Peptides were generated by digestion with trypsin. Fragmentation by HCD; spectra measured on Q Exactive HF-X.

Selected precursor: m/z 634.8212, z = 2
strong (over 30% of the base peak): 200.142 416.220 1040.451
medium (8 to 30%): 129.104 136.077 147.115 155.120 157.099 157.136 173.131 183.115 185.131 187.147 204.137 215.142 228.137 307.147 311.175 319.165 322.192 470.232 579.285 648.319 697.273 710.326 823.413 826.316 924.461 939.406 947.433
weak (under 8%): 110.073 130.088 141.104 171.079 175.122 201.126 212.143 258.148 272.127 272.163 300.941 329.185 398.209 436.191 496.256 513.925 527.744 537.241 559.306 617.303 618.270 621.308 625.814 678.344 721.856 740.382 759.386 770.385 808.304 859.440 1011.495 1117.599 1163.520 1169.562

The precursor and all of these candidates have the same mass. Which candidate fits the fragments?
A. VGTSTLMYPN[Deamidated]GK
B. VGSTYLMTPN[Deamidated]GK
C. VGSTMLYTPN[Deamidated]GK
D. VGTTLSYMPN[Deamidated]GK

Answer: A
Matched ions (b and y): 12 for A, 7 for B, 7 for C and 10 for D.

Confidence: firm
Fragment annotation:
147.115  y1
204.137  y2
319.165  y3
416.220  y4
579.285  y5
710.326  y6
823.413  y7
924.461  y8
1011.495  y9
1169.562  y11
157.099  b2
258.148  b3
130.088  y1-NH3
398.209  y4-H2O
129.104  a2
625.814  prec-H2O++
136.077  immonium Y